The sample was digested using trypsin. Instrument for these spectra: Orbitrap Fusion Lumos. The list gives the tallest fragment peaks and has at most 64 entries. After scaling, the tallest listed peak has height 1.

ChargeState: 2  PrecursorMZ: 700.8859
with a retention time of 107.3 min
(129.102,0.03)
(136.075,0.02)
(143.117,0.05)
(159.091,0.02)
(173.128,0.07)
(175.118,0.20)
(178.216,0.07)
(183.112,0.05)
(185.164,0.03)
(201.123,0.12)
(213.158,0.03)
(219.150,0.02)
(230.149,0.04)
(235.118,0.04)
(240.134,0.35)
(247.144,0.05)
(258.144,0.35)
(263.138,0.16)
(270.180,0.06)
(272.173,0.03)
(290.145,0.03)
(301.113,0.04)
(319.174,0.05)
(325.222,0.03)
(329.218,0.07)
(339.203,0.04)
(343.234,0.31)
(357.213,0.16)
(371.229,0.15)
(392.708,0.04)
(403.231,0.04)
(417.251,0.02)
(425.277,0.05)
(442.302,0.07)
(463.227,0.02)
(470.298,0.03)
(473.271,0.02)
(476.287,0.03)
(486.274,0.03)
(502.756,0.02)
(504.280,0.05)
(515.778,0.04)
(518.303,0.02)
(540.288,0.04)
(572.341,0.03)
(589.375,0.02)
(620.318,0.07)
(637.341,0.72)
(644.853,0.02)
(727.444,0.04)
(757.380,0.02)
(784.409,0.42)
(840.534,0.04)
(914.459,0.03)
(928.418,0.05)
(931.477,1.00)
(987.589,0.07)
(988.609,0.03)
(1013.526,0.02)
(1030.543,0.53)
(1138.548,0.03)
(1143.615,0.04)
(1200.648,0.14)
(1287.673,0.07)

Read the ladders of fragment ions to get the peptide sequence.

Taking the precursor at m/z 700.8859 with its charge of 2+, we get a neutral mass of 1399.757 Da.

y series | from C-terminus | start H2O + H+ (19.018):
y1 175.118: +156.100 = R
y2 290.145: +115.027 = D
y3 403.231: +113.086 = L/I
y4 540.288: +137.057 = H
y5 637.341: +97.053 = P
y6 784.409: +147.068 = F
y7 931.477: +147.068 = F
y8 1030.543: +99.066 = V
y10 1200.648: +170.105 = tentatively A + V, or G + L/I, order unknown
y11 1287.673: +87.025 = S
Between the last y ion and the whole peptide (MH+): 113.09 = L/I

For the b series, read from the N-terminus and start from a proton (1.007):
b2 201.123: +200.116 = tentatively L/I + S, or T + V, order unknown
b3 258.144: +57.021 = G
b4 371.229: +113.085 = L/I
b5 470.298: +99.069 = V

The matched sequence, LSGLVFFPHLDR, has a theoretical mass of 1399.761 Da. The masses do not tell L from I, so that choice is not read from the ladders.

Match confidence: secure, 99%
Fragment assignments: y1 at 175.118 | y2 at 290.145 | y3 at 403.231 | y4 at 540.288 | y5 at 637.341 | y6 at 784.409 | y6²⁺ at 392.708 | y7 at 931.477 | y8 at 1030.543 | y8²⁺ at 515.778 | y10 at 1200.648 | y11 at 1287.673 | b2 at 201.123 | b3 at 258.144 | b4 at 371.229 | b5 at 470.298 | y5-NH3 at 620.318 | y7-NH3 at 914.459 | y8-NH3 at 1013.526 | b2-H2O at 183.112 | b3-H2O at 240.134 | a2 at 173.128 | a3 at 230.149 | a4 at 343.234 | a5 at 442.302 | internal LV-CO at 185.164 | internal LV at 213.158 | internal VF-CO at 219.150 | internal PH at 235.118 | internal VF at 247.144 | internal GLV at 270.180 | internal SGLV at 357.213 | internal GLVF at 417.251 | internal PHLD at 463.227